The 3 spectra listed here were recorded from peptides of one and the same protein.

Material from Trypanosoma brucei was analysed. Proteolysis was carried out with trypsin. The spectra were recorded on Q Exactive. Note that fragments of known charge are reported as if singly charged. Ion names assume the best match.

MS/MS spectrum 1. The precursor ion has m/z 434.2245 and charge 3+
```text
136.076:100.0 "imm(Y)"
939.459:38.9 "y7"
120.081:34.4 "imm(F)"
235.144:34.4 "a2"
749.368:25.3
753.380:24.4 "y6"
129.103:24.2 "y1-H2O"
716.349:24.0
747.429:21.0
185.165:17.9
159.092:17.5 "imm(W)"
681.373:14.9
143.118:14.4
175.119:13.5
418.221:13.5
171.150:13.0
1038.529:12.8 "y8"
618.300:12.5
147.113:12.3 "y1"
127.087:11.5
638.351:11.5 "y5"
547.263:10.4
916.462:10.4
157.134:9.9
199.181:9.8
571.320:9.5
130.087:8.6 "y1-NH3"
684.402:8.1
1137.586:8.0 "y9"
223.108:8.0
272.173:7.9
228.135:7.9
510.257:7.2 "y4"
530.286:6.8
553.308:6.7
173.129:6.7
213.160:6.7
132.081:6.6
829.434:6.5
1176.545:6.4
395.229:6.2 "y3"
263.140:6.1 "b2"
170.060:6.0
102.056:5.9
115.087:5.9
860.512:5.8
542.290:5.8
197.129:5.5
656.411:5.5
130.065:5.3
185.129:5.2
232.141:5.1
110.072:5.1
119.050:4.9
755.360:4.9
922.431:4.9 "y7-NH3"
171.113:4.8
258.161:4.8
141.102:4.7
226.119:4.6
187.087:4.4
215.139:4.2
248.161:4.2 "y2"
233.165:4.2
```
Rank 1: YVVWDKDFTK
Probability: 99%

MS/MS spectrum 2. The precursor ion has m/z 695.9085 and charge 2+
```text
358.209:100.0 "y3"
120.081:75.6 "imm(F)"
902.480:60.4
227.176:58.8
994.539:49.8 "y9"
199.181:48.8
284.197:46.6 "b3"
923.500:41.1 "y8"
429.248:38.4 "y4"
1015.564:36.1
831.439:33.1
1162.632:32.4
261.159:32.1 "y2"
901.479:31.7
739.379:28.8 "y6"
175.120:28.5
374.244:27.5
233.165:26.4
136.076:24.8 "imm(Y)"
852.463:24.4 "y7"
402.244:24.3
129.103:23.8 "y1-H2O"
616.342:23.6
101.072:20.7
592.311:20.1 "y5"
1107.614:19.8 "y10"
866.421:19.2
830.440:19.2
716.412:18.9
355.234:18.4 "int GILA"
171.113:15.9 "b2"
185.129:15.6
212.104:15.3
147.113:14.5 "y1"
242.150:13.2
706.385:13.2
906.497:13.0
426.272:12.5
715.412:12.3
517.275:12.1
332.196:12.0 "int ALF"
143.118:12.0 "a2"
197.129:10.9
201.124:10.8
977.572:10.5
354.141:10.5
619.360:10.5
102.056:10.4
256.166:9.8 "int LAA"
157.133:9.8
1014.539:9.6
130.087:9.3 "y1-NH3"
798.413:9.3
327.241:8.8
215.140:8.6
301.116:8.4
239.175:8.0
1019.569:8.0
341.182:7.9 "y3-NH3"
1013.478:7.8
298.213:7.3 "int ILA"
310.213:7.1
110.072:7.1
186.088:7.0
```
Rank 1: LGILAALFYAPNK
Probability: 99%

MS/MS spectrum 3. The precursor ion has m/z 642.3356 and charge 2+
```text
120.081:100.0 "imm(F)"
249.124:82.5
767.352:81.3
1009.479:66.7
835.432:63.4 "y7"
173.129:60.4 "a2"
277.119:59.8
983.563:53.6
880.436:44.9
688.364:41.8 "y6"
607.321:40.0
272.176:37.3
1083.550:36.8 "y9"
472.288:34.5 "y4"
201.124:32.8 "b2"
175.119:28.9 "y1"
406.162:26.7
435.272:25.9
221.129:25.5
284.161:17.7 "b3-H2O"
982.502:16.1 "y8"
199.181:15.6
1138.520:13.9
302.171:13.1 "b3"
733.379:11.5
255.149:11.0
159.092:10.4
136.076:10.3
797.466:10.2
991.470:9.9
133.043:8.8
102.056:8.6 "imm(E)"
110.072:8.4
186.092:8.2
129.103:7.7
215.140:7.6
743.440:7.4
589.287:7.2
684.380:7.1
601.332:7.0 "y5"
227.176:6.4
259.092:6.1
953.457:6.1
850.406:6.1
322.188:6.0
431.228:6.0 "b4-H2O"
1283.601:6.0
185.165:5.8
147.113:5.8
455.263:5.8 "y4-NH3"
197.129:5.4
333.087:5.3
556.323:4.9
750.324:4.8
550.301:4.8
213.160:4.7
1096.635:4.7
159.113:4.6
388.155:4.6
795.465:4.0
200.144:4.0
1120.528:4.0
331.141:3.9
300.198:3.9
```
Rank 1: SITFFSEPSIR
Probability: 99%

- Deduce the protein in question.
  Coatomer subunit alpha (Tb04.5D20.570, Q57UT0).

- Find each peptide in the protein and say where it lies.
  LGILAALFYAPNK (395-407), YVVWDKDFTK (476-485), SITFFSEPSIR (503-513).

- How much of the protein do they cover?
  The sequence coverage is 34 of 1192 residues, equal to 3%.